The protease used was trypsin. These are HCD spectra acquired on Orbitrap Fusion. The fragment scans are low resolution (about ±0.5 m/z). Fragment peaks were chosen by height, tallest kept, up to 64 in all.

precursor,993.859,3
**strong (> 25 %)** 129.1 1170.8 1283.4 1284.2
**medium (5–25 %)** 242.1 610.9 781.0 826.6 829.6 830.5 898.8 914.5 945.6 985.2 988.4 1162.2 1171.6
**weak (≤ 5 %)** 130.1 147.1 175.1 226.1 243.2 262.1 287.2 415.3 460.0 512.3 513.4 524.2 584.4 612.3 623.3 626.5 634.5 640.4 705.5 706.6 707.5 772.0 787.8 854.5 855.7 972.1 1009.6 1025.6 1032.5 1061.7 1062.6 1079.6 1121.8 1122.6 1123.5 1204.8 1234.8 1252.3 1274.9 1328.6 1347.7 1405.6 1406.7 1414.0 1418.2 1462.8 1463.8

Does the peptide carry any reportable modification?
Yes. On the peptide: acetylation on the N-terminus.

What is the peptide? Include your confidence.
1. (ac)-MLKPQPPQQTSQPQQPPPTQQAVARR (high)

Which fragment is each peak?
y1	175.1
y4-H2O 2+	242.1
y11 2+	610.9
b5	640.4
y21 3+	781.0
y24 3+	898.8
y21 2+	1170.8
b21 2+	1204.8
y22 2+	1234.8
y23 2+	1283.4

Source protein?
Ataxin-2-like protein (Atxn2l, Q7TQH0), residues 1 to 26.